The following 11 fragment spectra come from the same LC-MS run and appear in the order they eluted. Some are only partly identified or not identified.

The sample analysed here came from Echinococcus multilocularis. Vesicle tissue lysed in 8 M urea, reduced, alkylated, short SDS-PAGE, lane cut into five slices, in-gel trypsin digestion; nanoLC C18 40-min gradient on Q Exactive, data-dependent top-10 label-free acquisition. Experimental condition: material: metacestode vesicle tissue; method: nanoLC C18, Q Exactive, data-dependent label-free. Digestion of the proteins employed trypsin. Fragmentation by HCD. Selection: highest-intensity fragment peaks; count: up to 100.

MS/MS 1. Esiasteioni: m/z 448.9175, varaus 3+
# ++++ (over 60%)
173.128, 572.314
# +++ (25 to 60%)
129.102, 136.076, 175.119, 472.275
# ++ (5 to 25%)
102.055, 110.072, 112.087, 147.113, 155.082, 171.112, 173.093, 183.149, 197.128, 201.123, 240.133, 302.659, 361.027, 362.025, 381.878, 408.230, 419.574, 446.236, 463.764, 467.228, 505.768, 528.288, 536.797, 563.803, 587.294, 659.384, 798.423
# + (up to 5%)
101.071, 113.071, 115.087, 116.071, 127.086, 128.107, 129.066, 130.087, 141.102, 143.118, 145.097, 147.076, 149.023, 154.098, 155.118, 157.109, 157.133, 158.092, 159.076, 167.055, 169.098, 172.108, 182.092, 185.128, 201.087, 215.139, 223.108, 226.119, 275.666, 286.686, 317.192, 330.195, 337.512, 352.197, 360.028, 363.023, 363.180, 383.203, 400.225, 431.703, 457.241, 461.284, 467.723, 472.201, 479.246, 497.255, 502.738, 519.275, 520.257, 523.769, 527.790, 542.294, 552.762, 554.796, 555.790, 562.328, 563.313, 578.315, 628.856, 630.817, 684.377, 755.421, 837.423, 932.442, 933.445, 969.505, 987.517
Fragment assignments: no ion series assigned
Match: no reliable match

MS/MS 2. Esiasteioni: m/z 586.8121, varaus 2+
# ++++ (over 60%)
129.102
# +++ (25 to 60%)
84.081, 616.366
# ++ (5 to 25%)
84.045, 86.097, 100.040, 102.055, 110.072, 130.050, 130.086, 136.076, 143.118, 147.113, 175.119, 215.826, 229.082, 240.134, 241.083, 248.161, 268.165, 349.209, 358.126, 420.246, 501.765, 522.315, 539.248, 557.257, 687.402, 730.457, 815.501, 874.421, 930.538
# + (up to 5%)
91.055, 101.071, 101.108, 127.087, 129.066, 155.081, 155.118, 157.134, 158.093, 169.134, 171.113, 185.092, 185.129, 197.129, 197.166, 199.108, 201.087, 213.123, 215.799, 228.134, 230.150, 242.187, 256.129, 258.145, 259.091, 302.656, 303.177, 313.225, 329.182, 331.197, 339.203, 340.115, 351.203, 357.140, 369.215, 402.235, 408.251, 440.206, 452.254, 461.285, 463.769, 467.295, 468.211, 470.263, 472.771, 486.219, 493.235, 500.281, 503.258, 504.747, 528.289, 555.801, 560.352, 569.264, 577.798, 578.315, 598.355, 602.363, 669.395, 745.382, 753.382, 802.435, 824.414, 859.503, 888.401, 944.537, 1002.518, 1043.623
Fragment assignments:
84.045 Imm-E-H2O
84.081 Imm-K-NH3
86.097 Imm-L/I
101.108 Imm-K
102.055 Imm-E
129.102 y1-H2O
130.086 y1-NH3
147.113 y1
157.134 a2
185.129 b2
258.145 y2-H2O
329.182 y3-H2O
539.248 b6-H2O
557.257 b6
598.355 y6-H2O
616.366 y6
802.435 y8
Match: LAEGADVVAAEK
Match probability: 20%
Not ruled out: LAEGDAVVAAEK, 15%
The peaks leave doubt about the order of one residue pair.
Probable co-eluting peptide: AVKEELAEQR, charge 2, m/z 586.82; its peaks: b2 171.113, y1 175.119, y2 303.177, y4 503.258, y6 745.382, y7 874.421, y8 1002.518

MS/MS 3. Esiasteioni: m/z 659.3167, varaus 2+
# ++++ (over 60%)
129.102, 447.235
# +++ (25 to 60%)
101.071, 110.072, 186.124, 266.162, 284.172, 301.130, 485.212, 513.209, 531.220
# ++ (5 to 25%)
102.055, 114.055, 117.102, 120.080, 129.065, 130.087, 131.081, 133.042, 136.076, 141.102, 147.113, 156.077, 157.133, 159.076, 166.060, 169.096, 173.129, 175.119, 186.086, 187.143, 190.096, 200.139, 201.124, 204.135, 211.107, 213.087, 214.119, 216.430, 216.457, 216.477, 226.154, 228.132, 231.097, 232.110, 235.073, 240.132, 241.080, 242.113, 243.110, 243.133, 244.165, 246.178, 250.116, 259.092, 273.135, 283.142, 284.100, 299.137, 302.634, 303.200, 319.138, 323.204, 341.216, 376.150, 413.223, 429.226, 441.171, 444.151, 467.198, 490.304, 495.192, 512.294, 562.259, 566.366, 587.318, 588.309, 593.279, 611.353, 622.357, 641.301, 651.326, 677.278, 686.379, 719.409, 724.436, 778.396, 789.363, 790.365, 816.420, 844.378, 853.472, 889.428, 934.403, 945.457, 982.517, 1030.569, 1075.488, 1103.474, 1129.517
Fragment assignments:
101.071 Imm-Q
102.055 Imm-E
129.102 y1-H2O
130.087 y1-NH3
147.113 y1
246.178 y2
283.142 b3-H2O
790.365 y7
889.428 y8
Match: KDGQVEDANDVK
Match probability: 40%

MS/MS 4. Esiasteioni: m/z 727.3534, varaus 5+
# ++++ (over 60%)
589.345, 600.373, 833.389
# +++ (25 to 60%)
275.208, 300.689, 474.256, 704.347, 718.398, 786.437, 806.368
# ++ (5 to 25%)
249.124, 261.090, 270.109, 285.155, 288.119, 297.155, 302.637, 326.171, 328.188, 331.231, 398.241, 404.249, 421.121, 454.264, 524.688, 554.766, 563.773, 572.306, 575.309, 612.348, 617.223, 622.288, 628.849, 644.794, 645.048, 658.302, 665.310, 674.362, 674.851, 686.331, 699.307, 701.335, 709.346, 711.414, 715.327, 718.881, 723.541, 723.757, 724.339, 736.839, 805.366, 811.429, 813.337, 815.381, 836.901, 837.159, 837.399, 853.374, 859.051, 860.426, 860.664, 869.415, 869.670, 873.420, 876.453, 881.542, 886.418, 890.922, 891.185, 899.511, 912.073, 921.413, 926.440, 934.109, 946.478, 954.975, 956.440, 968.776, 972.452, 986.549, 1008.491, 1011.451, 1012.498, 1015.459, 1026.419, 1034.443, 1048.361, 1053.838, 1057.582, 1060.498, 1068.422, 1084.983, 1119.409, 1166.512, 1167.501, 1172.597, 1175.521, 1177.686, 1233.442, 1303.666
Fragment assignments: no ion series assigned
Match: no reliable match

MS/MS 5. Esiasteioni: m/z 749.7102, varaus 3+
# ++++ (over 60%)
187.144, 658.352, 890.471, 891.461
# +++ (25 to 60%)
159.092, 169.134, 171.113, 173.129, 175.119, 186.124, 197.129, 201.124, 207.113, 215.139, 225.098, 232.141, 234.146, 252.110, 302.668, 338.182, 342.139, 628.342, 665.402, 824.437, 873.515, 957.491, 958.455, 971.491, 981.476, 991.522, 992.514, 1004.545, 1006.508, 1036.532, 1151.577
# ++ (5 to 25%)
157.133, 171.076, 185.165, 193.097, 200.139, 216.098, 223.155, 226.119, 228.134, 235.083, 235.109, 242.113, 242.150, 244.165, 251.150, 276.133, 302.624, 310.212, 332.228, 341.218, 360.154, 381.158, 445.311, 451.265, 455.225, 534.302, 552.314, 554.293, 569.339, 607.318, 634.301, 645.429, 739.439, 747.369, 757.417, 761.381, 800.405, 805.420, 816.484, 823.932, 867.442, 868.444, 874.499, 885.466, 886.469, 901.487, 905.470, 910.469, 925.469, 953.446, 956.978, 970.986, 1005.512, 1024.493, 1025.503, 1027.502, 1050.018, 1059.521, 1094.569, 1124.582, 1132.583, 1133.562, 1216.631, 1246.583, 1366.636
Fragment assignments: no ion series assigned
Match: not identified

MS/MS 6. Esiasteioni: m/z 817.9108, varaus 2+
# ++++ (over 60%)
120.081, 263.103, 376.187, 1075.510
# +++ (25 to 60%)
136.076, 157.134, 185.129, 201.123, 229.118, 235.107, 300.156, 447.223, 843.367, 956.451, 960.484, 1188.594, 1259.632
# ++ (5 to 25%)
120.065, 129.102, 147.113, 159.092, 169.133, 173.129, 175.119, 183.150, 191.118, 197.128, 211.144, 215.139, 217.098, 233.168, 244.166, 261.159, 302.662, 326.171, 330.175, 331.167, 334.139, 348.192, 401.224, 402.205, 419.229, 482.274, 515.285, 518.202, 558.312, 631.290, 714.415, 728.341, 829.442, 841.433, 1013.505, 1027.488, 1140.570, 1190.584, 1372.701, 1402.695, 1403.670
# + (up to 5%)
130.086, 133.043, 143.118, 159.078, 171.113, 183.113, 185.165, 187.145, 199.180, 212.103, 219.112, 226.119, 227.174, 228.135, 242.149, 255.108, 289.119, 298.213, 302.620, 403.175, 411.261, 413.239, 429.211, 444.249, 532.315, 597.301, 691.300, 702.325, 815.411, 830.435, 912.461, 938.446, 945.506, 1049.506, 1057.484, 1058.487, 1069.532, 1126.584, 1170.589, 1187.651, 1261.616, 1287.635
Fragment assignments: no ion series assigned
Match: no reliable match

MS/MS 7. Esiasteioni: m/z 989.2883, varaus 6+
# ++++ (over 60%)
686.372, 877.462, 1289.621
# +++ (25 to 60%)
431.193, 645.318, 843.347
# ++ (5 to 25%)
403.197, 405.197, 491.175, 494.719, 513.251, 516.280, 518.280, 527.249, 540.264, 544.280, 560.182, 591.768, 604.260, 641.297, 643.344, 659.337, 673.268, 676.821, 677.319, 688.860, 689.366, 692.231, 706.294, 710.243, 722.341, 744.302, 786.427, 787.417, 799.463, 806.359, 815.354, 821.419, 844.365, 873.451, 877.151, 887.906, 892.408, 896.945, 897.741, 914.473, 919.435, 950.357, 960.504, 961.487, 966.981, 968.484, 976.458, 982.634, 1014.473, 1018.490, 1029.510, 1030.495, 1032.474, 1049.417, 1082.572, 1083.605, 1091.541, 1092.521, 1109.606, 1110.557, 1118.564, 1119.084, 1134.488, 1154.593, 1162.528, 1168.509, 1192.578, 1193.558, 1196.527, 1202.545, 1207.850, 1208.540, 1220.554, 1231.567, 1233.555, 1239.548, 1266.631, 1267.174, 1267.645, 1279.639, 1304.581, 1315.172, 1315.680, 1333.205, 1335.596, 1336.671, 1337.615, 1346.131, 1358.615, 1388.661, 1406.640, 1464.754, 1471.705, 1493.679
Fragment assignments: no ion series assigned
Match: unknown

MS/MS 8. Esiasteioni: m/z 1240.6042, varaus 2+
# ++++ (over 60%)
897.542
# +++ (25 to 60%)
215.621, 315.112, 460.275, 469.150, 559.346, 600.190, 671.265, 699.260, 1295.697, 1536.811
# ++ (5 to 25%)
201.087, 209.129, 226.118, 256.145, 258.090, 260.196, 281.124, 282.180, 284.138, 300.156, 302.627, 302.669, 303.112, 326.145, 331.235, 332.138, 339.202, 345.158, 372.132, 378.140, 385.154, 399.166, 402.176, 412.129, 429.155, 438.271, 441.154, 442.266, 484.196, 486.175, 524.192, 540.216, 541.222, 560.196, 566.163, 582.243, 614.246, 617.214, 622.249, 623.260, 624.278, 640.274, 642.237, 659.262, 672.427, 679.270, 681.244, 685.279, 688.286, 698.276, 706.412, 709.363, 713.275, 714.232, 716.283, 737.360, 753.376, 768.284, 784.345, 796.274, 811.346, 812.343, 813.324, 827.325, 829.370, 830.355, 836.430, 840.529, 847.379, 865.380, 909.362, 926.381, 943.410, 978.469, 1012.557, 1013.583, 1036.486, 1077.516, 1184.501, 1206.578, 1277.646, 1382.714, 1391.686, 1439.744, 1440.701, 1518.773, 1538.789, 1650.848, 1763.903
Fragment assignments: no ion series assigned
Match: no peptide assigned

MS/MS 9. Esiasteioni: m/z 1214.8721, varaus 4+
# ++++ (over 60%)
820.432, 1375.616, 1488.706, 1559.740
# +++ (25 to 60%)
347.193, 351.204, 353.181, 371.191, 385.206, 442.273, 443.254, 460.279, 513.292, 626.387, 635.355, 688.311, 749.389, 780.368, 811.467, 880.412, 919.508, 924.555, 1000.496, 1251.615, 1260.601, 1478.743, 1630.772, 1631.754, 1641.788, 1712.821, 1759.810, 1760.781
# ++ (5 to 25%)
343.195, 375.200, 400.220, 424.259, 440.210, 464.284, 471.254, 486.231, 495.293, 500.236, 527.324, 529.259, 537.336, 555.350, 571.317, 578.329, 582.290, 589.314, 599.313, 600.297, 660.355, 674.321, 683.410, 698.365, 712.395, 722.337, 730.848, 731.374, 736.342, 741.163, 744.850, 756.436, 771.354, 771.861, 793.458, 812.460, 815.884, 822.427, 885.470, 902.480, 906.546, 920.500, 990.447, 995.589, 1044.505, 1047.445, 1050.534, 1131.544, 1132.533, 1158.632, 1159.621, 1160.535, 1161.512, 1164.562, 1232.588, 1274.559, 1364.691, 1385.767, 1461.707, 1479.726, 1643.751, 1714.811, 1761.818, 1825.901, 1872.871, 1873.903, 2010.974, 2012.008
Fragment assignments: no ion series assigned
Match: not identified

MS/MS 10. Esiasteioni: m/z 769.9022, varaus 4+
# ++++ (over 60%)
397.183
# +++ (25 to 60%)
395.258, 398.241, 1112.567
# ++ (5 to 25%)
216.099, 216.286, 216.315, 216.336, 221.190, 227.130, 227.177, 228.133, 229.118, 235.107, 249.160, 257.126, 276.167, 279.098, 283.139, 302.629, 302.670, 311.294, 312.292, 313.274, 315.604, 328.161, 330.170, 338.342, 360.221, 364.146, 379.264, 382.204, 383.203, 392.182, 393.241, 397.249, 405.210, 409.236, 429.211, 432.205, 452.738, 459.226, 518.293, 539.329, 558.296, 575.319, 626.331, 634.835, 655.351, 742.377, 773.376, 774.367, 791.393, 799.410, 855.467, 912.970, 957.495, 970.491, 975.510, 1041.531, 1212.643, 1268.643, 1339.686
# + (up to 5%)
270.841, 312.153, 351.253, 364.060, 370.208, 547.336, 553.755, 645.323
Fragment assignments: no ion series assigned
Match: unknown

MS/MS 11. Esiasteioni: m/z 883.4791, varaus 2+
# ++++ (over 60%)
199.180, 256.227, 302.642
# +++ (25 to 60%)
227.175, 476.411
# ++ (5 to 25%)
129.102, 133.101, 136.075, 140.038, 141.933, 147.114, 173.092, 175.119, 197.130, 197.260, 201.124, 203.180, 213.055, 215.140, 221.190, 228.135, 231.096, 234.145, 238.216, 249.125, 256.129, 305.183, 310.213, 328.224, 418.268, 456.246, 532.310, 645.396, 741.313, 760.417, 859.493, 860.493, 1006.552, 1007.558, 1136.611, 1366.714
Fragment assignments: no ion series assigned
Match: no peptide assigned